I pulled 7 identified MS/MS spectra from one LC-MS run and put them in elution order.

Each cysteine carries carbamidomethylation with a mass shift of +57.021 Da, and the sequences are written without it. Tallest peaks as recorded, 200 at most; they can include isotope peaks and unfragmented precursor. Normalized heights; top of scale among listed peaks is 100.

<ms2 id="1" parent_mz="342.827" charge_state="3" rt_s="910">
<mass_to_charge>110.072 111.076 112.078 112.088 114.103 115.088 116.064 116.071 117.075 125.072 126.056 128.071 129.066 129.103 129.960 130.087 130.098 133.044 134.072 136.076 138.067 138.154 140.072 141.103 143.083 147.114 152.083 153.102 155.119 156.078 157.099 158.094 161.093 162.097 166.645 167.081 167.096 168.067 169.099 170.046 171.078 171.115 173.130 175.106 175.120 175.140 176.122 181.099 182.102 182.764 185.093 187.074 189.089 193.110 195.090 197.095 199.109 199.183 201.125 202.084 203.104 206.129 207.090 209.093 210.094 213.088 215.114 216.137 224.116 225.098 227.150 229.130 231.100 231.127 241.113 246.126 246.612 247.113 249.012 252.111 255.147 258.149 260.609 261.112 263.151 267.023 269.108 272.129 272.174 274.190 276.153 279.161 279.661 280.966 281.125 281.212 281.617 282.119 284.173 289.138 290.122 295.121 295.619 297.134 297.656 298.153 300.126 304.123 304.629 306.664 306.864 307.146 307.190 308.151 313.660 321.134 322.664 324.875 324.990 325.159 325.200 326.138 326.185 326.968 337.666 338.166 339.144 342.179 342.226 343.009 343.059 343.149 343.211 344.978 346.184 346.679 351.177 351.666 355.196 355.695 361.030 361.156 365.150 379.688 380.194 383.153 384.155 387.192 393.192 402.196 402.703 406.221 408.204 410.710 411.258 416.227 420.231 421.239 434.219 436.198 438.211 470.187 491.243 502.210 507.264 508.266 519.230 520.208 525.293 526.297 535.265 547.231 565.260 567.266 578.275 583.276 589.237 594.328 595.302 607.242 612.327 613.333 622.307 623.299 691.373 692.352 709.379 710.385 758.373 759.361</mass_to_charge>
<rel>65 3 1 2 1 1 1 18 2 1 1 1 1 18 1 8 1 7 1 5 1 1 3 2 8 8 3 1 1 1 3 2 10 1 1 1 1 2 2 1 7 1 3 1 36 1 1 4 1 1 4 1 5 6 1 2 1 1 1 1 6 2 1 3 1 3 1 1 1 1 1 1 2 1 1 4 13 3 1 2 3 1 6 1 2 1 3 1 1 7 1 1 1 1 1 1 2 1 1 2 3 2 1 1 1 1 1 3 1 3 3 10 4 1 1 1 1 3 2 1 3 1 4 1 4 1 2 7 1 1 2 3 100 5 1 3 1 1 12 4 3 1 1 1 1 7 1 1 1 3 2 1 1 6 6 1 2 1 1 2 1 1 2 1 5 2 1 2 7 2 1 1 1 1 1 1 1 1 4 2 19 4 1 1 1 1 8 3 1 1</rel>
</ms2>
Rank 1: HMGGHSICK (99%)
Ion assignments: [(147.11, "y(1)+ +K"), (307.15, "y(2)+ +C"), (420.23, "y(3)+ +I"), (507.26, "y(4)+ +S"), (322.66, "y(5)++ +H"), (351.18, "y(6)++ +G"), (758.37, "y(7)+ +G"), (379.69, "y(7)++"), (269.11, "b(2)+ +HM"), (383.15, "b(4)+ +GG"), (520.21, "b(5)+ +H"), (260.61, "b(5)++"), (607.24, "b(6)+ +S"), (304.12, "b(6)++"), (129.10, "y(1)-H2O+"), (130.09, "y(1)-NH3+"), (289.14, "y(2)-H2O+"), (290.12, "y(2)-NH3+"), (313.66, "y(5)-H2O++"), (436.20, "y(8)-H2O++"), (502.21, "b(5)-H2O+"), (589.24, "b(6)-H2O+"), (295.12, "b(6)-H2O++"), (351.67, "b(7)-H2O++"), (241.11, "a(2)+"), (252.11, "GGH internal"), (282.12, "GHS internal"), (339.14, "GGHS internal"), (343.15, "SIC-H2O internal"), (361.16, "SIC internal"), (110.07, "immonium H"), (133.04, "immonium C(cam)"), (111.08, "immonium H isotope"), (112.08, "immonium H 2nd isotope"), (261.11, "b(5)++ isotope"), (295.62, "b(6)-H2O++ isotope"), (308.15, "y(2)+ isotope"), (384.16, "b(4)+ isotope"), (508.27, "y(4)+ isotope")]

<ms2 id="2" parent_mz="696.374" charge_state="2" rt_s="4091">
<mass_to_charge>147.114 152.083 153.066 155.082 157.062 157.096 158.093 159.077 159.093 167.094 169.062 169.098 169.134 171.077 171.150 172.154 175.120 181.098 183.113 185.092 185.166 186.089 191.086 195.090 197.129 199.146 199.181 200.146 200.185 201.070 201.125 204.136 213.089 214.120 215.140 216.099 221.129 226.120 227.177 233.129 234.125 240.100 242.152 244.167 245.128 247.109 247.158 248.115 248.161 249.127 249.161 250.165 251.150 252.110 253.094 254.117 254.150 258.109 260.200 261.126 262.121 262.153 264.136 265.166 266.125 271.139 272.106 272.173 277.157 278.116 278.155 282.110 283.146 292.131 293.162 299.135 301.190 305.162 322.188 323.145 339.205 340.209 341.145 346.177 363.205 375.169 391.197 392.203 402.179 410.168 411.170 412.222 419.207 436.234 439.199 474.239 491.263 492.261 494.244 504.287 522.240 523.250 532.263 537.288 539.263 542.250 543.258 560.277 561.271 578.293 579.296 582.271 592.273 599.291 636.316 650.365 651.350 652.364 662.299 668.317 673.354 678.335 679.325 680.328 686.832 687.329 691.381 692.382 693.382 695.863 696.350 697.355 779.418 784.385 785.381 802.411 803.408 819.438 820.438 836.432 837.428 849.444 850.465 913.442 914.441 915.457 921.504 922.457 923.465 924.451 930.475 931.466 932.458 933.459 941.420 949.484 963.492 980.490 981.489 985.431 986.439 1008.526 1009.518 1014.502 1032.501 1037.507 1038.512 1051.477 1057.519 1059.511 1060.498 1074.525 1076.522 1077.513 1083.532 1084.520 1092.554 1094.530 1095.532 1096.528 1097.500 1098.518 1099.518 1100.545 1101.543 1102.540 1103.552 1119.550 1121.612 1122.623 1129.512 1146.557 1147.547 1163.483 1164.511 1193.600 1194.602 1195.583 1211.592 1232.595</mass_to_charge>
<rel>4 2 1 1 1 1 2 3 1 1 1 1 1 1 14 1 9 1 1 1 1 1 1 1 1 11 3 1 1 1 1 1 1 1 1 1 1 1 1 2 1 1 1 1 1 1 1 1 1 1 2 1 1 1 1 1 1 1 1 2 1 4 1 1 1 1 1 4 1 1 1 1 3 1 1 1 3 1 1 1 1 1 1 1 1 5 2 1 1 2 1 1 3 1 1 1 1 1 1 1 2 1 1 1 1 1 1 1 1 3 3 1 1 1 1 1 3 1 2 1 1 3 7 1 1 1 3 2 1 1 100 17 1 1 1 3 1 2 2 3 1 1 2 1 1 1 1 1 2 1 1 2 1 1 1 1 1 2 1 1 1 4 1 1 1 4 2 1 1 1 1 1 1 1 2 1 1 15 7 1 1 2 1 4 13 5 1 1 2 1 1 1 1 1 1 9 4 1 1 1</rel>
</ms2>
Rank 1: VVVGGGSGQFLESR (99%)
Ion assignments: [(175.12, "y(1)+ +R"), (262.15, "y(2)+ +S"), (391.20, "y(3)+ +E"), (504.29, "y(4)+ +L"), (651.35, "y(5)+ +F"), (779.42, "y(6)+ +Q"), (836.43, "y(7)+ +G"), (923.47, "y(8)+ +S"), (980.49, "y(9)+ +G"), (1037.51, "y(10)+ +G"), (1094.53, "y(11)+ +G"), (1193.60, "y(12)+ +V"), (199.15, "b(2)+ +VV"), (158.09, "y(1)-NH3+"), (245.13, "y(2)-NH3+"), (1076.52, "y(11)-H2O+"), (1077.51, "y(11)-NH3+"), (171.15, "a(2)+"), (214.12, "VGG internal"), (172.15, "a(2)+ isotope"), (392.20, "y(3)+ isotope"), (837.43, "y(7)+ isotope"), (981.49, "y(9)+ isotope"), (1038.51, "y(10)+ isotope"), (1095.53, "y(11)+ isotope"), (1096.53, "y(11)+ 2nd isotope"), (1194.60, "y(12)+ isotope")]

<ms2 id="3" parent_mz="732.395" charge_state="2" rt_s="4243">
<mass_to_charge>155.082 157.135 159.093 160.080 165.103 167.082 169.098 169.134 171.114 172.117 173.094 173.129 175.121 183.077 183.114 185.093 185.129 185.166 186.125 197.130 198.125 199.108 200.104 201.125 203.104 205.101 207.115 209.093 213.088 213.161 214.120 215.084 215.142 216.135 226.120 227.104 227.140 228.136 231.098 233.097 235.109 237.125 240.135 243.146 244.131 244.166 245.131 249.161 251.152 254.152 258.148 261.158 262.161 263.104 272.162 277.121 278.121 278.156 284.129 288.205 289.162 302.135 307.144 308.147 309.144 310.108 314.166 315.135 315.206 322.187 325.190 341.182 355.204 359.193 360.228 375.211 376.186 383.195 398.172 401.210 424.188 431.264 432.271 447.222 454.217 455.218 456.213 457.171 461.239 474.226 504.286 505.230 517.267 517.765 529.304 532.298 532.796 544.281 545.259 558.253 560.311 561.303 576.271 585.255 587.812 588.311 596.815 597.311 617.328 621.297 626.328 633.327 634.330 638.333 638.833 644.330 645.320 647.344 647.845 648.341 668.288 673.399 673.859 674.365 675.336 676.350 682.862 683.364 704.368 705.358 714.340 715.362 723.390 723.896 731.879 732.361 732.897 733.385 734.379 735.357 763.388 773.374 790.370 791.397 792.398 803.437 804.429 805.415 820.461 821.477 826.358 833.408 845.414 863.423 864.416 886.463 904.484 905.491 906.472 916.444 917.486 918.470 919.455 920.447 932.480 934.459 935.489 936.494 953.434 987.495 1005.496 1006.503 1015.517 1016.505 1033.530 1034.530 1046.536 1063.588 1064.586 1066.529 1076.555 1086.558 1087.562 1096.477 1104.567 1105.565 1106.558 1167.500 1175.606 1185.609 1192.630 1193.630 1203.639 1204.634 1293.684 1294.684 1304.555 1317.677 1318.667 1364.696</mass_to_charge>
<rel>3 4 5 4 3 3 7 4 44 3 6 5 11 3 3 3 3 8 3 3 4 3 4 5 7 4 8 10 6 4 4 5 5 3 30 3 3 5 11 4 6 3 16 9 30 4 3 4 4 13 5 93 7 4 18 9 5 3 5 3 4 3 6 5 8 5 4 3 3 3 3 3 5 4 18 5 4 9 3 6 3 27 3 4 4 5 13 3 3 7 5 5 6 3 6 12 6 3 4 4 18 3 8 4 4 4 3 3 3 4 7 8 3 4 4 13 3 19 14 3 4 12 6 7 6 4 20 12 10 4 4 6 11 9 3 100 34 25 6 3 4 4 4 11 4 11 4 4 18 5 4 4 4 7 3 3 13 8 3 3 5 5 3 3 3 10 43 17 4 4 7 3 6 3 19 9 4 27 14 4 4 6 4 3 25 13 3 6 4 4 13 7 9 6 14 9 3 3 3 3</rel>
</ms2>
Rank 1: VATEKDFLEAVNK (99%)
Ion assignments: [(261.16, "y(2)+ +NK"), (360.23, "y(3)+ +V"), (431.26, "y(4)+ +A"), (560.31, "y(5)+ +E"), (673.40, "y(6)+ +L"), (820.46, "y(7)+ +F"), (935.49, "y(8)+ +D"), (1063.59, "y(9)+ +K"), (532.30, "y(9)++"), (1192.63, "y(10)+ +E"), (596.82, "y(10)++"), (1293.68, "y(11)+ +T"), (647.34, "y(11)++"), (682.86, "y(12)++ +A"), (171.11, "b(2)+ +VA"), (272.16, "b(3)+ +T"), (401.21, "b(4)+ +E"), (529.30, "b(5)+ +K"), (644.33, "b(6)+ +D"), (791.40, "b(7)+ +F"), (904.48, "b(8)+ +L"), (1033.53, "b(9)+ +E"), (517.27, "b(9)++"), (1104.57, "b(10)+ +A"), (1203.64, "b(11)+ +V"), (1317.68, "b(12)+ +N"), (243.15, "y(2)-H2O+"), (244.13, "y(2)-NH3+"), (803.44, "y(7)-NH3+"), (917.49, "y(8)-H2O+"), (918.47, "y(8)-NH3+"), (1175.61, "y(10)-NH3+"), (587.81, "y(10)-H2O++"), (588.31, "y(10)-NH3++"), (638.33, "y(11)-H2O++"), (638.83, "y(11)-NH3++"), (673.86, "y(12)-H2O++"), (254.15, "b(3)-H2O+"), (383.20, "b(4)-H2O+"), (1015.52, "b(9)-H2O+"), (1016.51, "b(9)-NH3+"), (1086.56, "b(10)-H2O+"), (244.17, "a(3)+"), (723.39, "parent-H2O++"), (155.08, "AT-H2O internal"), (173.09, "AT internal"), (186.13, "VN-CO internal"), (203.10, "TE-CO internal"), (213.09, "TE-H2O internal"), (214.12, "VN internal"), (231.10, "TE internal"), (235.11, "DF-CO internal"), (240.14, "EK-H2O internal"), (258.15, "EK internal"), (263.10, "DF internal"), (284.13, "ATE-H2O internal"), (302.14, "ATE internal"), (341.18, "TEK-H2O internal"), (359.19, "TEK internal"), (474.23, "TEKD internal"), (504.29, "KDFL internal"), (505.23, "DFLE internal"), (172.12, "b(2)+ isotope"), (262.16, "y(2)+ isotope"), (432.27, "y(4)+ isotope"), (517.77, "b(9)++ isotope"), (532.80, "y(9)++ isotope"), (597.31, "y(10)++ isotope"), (647.85, "y(11)++ isotope"), (648.34, "y(11)++ 2nd isotope"), (674.37, "y(12)-H2O++ isotope"), (683.36, "y(12)++ isotope"), (723.90, "parent-H2O++ isotope"), (792.40, "b(7)+ isotope"), (905.49, "b(8)+ isotope"), (936.49, "y(8)+ isotope"), (1034.53, "b(9)+ isotope"), (1064.59, "y(9)+ isotope"), (1087.56, "b(10)-H2O+ isotope"), (1105.57, "b(10)+ isotope"), (1193.63, "y(10)+ isotope"), (1204.63, "b(11)+ isotope"), (1294.68, "y(11)+ isotope")]

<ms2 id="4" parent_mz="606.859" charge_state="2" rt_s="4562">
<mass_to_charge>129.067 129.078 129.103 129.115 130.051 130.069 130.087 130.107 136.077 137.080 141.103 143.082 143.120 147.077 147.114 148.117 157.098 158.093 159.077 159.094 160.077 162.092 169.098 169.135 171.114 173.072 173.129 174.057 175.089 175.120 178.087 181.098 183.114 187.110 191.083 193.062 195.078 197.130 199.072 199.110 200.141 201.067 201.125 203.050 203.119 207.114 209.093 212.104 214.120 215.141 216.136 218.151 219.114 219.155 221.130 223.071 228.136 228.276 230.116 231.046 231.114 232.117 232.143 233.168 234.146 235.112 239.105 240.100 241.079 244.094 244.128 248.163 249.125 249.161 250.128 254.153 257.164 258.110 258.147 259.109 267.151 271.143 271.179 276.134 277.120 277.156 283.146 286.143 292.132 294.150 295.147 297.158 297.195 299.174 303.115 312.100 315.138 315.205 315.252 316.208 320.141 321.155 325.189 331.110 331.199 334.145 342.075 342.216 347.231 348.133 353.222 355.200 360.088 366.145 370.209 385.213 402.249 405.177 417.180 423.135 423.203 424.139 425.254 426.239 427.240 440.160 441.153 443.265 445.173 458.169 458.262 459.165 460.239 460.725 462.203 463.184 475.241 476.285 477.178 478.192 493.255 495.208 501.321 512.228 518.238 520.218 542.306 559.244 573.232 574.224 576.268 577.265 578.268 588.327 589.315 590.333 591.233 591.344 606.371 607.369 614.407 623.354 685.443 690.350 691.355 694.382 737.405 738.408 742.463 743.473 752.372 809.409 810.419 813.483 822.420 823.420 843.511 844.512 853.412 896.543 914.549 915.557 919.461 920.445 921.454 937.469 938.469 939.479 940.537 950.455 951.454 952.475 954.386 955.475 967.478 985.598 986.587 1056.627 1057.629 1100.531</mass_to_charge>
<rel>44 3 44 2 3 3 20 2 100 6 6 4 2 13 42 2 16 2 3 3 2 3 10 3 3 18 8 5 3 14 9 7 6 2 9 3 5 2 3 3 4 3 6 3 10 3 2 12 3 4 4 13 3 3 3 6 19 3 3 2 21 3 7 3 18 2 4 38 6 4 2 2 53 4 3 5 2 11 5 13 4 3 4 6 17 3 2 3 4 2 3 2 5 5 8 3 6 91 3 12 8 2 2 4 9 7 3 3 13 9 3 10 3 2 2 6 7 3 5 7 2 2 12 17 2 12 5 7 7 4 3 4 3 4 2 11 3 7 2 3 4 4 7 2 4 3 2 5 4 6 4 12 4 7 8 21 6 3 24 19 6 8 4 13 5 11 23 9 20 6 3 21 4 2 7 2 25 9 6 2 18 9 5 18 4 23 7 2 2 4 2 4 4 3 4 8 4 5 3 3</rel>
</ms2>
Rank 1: GVAAATGALVGAVR (99%)
Ion assignments: [(175.12, "y(1)+ +R"), (402.25, "y(4)+ +GAV"), (501.32, "y(5)+ +V"), (614.41, "y(6)+ +L"), (685.44, "y(7)+ +A"), (742.46, "y(8)+ +G"), (843.51, "y(9)+ +T"), (914.55, "y(10)+ +A"), (985.60, "y(11)+ +A"), (1056.63, "y(12)+ +A"), (157.10, "b(2)+ +GV"), (228.14, "b(3)+ +A"), (299.17, "b(4)+ +A"), (370.21, "b(5)+ +A"), (158.09, "y(1)-NH3+"), (257.16, "y(2)-NH3+"), (896.54, "y(10)-H2O+"), (129.10, "a(2)+"), (200.14, "a(3)+"), (271.18, "a(4)+"), (342.22, "a(5)+"), (129.12, "immonium R"), (844.51, "y(9)+ isotope"), (915.56, "y(10)+ isotope"), (1057.63, "y(12)+ isotope")]

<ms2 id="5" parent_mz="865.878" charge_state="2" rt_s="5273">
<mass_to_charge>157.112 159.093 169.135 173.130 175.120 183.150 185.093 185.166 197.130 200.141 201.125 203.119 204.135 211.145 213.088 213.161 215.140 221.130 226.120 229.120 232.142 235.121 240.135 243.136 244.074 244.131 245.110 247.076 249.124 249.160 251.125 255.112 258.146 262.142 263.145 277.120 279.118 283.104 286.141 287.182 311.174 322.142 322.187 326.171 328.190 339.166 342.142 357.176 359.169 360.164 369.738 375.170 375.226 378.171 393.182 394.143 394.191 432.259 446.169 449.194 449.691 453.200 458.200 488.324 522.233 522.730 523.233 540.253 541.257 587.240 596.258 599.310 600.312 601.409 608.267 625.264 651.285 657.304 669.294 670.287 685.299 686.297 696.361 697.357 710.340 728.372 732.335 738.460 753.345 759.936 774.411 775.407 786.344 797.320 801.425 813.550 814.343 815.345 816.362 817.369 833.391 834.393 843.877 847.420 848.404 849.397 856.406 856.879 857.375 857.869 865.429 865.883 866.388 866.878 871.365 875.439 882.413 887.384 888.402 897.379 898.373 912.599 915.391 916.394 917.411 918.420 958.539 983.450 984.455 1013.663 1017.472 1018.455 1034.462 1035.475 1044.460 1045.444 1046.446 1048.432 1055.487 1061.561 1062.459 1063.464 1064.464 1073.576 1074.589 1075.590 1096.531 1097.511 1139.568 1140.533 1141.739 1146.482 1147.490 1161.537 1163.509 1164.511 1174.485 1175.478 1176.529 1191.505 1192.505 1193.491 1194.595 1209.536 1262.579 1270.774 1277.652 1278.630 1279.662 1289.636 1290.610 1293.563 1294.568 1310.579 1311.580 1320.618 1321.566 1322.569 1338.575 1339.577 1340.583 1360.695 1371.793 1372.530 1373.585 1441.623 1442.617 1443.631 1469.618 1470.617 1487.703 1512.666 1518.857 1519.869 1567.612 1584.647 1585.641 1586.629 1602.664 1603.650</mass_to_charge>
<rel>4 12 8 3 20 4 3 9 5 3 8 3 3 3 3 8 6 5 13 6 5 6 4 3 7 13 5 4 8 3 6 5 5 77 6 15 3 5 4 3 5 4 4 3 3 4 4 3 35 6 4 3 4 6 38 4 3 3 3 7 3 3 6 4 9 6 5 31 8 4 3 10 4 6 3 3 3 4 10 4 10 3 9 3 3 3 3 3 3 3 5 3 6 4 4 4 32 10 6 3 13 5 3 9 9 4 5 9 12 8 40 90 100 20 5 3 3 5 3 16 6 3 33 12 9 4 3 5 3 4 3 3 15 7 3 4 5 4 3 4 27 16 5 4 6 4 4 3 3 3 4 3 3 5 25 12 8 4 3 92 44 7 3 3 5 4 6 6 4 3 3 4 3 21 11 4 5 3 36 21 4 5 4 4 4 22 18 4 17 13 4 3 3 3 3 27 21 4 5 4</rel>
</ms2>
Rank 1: RSDYYETFEFMDK (99%)
Ion assignments: [(262.14, "y(2)+ +DK"), (393.18, "y(3)+ +M"), (540.25, "y(4)+ +F"), (669.29, "y(5)+ +E"), (816.36, "y(6)+ +F"), (917.41, "y(7)+ +T"), (359.17, "b(3)+ +RSD"), (522.23, "b(4)+ +Y"), (685.30, "b(5)+ +Y"), (814.34, "b(6)+ +E"), (915.39, "b(7)+ +T"), (458.20, "b(7)++"), (1062.46, "b(8)+ +F"), (1191.51, "b(9)+ +E"), (596.26, "b(9)++"), (1338.58, "b(10)+ +F"), (1469.62, "b(11)+ +M"), (1584.65, "b(12)+ +D"), (244.13, "y(2)-H2O+"), (375.17, "y(3)-H2O+"), (651.29, "y(5)-H2O+"), (342.14, "b(3)-NH3+"), (797.32, "b(6)-NH3+"), (897.38, "b(7)-H2O+"), (449.19, "b(7)-H2O++"), (1174.49, "b(9)-NH3+"), (1567.61, "b(12)-NH3+"), (657.30, "a(5)+"), (786.34, "a(6)+"), (1034.46, "a(8)+"), (1163.51, "a(9)+"), (1310.58, "a(10)+"), (1441.62, "a(11)+"), (856.88, "parent-H2O++"), (865.88, "parent++"), (221.13, "TF-CO internal"), (247.08, "MD internal"), (249.12, "TF internal"), (251.13, "FM-CO internal"), (277.12, "FE internal"), (279.12, "FM internal"), (378.17, "ETF internal"), (394.14, "FMD internal"), (263.15, "y(2)+ isotope"), (449.69, "b(7)-H2O++ isotope"), (523.23, "b(4)+ isotope"), (541.26, "y(4)+ isotope"), (686.30, "b(5)+ isotope"), (815.35, "b(6)+ isotope"), (817.37, "y(6)+ isotope"), (857.38, "parent-H2O++ isotope"), (857.87, "parent-H2O++ 2nd isotope"), (866.39, "parent++ isotope"), (916.39, "b(7)+ isotope"), (918.42, "y(7)+ isotope"), (1035.48, "a(8)+ isotope"), (1063.46, "b(8)+ isotope"), (1064.46, "b(8)+ 2nd isotope"), (1164.51, "a(9)+ isotope"), (1192.51, "b(9)+ isotope"), (1311.58, "a(10)+ isotope"), (1339.58, "b(10)+ isotope"), (1340.58, "b(10)+ 2nd isotope"), (1442.62, "a(11)+ isotope"), (1443.63, "a(11)+ 2nd isotope"), (1470.62, "b(11)+ isotope"), (1585.64, "b(12)+ isotope")]

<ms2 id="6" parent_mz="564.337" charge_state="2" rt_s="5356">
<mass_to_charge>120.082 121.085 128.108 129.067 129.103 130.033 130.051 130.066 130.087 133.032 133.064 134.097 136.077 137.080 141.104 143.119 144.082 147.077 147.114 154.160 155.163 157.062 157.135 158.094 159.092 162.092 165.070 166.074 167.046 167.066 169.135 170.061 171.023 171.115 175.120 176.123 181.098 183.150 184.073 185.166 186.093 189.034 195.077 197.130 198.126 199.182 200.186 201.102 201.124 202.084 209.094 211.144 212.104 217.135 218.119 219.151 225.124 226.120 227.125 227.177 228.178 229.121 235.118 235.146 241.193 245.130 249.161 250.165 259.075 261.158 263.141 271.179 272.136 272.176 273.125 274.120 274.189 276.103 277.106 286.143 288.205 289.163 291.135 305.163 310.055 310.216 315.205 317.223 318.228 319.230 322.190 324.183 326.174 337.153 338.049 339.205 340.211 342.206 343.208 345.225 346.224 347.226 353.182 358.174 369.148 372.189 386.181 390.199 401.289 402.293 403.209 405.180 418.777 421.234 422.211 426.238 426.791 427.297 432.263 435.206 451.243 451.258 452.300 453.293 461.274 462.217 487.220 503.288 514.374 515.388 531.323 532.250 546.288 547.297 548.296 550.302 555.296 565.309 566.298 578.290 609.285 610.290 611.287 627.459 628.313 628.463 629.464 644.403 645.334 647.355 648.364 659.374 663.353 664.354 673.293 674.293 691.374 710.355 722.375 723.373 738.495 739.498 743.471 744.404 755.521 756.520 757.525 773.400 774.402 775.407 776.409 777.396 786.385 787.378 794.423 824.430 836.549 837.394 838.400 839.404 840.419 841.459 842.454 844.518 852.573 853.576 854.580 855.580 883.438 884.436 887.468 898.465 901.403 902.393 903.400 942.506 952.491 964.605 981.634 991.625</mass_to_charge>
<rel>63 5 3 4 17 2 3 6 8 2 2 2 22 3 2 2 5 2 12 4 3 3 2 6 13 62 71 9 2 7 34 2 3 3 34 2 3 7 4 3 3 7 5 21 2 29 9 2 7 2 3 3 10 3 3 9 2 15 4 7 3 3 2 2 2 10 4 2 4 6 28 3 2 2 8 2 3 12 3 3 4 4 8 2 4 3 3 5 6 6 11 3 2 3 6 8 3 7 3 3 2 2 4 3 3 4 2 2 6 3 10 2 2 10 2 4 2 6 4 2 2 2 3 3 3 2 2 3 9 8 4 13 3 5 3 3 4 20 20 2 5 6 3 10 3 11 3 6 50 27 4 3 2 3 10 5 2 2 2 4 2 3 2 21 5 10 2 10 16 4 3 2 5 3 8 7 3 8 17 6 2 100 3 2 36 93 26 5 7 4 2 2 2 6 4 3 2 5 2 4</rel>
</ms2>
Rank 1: M(ox)QPQILLLR (90%)
Ion assignments: [(175.12, "y(1)+ +R"), (288.21, "y(2)+ +L"), (401.29, "y(3)+ +L"), (514.37, "y(4)+ +L"), (627.46, "y(5)+ +I"), (755.52, "y(6)+ +Q"), (852.57, "y(7)+ +P"), (426.79, "y(7)++"), (276.10, "b(2)+ +M(ox)Q"), (158.09, "y(1)-NH3+"), (271.18, "y(2)-NH3+"), (738.50, "y(6)-NH3+"), (212.10, "b(2)-CH4SO+"), (259.08, "b(2)-NH3+"), (550.30, "b(5)-CH4SO+"), (710.36, "b(6)-NH3+"), (176.12, "y(1)+ isotope"), (277.11, "b(2)+ isotope"), (402.29, "y(3)+ isotope")]

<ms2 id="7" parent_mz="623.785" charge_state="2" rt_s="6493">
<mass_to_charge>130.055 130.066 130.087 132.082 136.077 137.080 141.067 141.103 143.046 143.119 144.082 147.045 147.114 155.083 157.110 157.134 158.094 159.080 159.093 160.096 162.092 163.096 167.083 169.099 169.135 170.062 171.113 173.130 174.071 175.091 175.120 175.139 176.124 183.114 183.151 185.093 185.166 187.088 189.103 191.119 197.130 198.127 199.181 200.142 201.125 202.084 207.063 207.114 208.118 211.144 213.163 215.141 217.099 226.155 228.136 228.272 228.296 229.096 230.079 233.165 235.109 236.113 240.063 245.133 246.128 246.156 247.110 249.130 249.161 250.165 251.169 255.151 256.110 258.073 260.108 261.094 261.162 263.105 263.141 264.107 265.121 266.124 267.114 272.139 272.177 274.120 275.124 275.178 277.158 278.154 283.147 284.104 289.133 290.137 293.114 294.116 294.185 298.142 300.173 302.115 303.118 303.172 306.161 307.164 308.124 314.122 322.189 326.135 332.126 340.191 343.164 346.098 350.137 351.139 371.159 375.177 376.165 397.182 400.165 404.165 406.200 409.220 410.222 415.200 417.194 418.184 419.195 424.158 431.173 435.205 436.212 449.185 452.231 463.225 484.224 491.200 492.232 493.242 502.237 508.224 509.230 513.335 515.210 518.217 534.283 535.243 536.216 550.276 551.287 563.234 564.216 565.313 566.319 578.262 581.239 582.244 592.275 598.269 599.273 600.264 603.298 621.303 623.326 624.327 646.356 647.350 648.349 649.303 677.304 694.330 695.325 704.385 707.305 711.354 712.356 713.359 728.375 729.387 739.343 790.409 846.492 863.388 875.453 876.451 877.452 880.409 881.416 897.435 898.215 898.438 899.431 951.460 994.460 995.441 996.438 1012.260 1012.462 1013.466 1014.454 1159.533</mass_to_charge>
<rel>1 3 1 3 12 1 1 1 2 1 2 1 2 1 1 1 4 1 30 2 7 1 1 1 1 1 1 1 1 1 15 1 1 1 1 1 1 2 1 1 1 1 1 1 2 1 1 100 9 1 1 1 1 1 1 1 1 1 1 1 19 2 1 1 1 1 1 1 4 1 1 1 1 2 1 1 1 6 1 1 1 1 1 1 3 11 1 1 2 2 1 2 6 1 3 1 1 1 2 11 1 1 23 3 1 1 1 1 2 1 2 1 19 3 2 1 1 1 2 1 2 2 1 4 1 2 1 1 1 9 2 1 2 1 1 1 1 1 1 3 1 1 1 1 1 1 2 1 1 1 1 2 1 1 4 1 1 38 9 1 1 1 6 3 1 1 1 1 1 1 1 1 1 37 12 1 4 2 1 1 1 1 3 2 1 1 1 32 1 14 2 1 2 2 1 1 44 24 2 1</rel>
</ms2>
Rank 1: SFDWLYEMR (99%)
Ion assignments: [(175.12, "y(1)+ +R"), (306.16, "y(2)+ +M"), (435.21, "y(3)+ +E"), (598.27, "y(4)+ +Y"), (711.35, "y(5)+ +L"), (897.44, "y(6)+ +W"), (1012.46, "y(7)+ +D"), (1159.53, "y(8)+ +F"), (235.11, "b(2)+ +SF"), (350.14, "b(3)+ +D"), (536.22, "b(4)+ +W"), (649.30, "b(5)+ +L"), (157.11, "y(1)-H2O+"), (158.09, "y(1)-NH3+"), (289.13, "y(2)-NH3+"), (417.19, "y(3)-H2O+"), (581.24, "y(4)-NH3+"), (694.33, "y(5)-NH3+"), (880.41, "y(6)-NH3+"), (994.46, "y(7)-H2O+"), (995.44, "y(7)-NH3+"), (217.10, "b(2)-H2O+"), (332.13, "b(3)-H2O+"), (207.11, "a(2)+"), (508.22, "a(4)+"), (621.30, "a(5)+"), (249.16, "LY-CO internal"), (261.09, "EM internal"), (263.11, "FD internal"), (265.12, "YE-CO internal"), (272.18, "WL-CO internal"), (274.12, "DW-CO internal"), (277.16, "LY internal"), (293.11, "YE internal"), (300.17, "WL internal"), (302.12, "DW internal"), (406.20, "LYE internal"), (415.20, "DWL internal"), (424.16, "YEM internal"), (449.19, "FDW internal"), (578.26, "DWLY internal"), (136.08, "immonium Y"), (159.09, "immonium W"), (137.08, "immonium Y isotope"), (160.10, "immonium W isotope"), (176.12, "y(1)+ isotope"), (208.12, "a(2)+ isotope"), (236.11, "b(2)+ isotope"), (250.17, "LY-CO internal isotope"), (264.11, "FD internal isotope"), (275.12, "DW-CO internal isotope"), (290.14, "y(2)-NH3+ isotope"), (294.12, "YE internal isotope"), (303.12, "DW internal isotope"), (307.16, "y(2)+ isotope"), (351.14, "b(3)+ isotope"), (436.21, "y(3)+ isotope"), (509.23, "a(4)+ isotope"), (582.24, "y(4)-NH3+ isotope"), (599.27, "y(4)+ isotope"), (712.36, "y(5)+ isotope"), (713.36, "y(5)+ 2nd isotope"), (881.42, "y(6)-NH3+ isotope"), (898.44, "y(6)+ isotope"), (996.44, "y(7)-NH3+ isotope"), (1013.47, "y(7)+ isotope")]

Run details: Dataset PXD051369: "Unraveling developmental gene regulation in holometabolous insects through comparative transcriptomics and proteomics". Organism of origin: Bombyx mori. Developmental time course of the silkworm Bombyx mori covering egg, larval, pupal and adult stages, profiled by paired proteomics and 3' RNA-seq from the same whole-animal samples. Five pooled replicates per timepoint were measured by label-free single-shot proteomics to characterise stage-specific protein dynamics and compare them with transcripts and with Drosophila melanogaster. Experimental condition: material: whole animal; time: egg, freshly laid (white); stage: egg. Protease: trypsin. These are HCD spectra acquired on Orbitrap Exploris 480.